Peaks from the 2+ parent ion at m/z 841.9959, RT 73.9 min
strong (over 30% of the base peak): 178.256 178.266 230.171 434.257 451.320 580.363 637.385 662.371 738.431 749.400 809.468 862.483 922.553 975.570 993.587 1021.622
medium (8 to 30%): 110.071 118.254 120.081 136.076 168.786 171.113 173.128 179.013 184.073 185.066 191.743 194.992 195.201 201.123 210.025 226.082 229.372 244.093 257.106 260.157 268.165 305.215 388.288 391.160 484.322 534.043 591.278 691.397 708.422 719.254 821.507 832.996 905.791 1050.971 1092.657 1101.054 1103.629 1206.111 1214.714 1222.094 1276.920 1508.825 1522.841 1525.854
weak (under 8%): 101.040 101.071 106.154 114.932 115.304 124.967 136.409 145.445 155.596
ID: [TMTpro]-ELDSLLQEK[TMTpro] 99%
Formula: C62[13C]14H129N13[15N]4O24 | Theoretical neutral mass: 1681.9747 Da | Explained intensity: 33% | Cleavages seen: 7 of 8 | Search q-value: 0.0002 | Protein: ATP-dependent DNA/RNA helicase DHX36 (Dhx36, Q8VHK9) | Taxon: Mus musculus | Observed mass: 1681.977 Da | Order taken from the database: L2-D3
Fragment assignments: immonium Q 101.071 | cleaved tag 305.215 | b1 434.257 | y1 451.320 | y2 580.363 | b3 662.371 | y3-17 691.397 | y3 708.422 | b4 749.400 | y4 821.507 | p-18(2+) 832.996 | b5 862.483 | b6 975.570 | y6 1021.622 | b7 1103.629

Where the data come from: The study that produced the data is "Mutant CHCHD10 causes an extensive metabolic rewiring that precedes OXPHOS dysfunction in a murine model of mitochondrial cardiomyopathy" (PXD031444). Taxon: Mus musculus. Experimental condition: material: heart. For digestion, trypsin was used. Acquired on Orbitrap Fusion Lumos with HCD.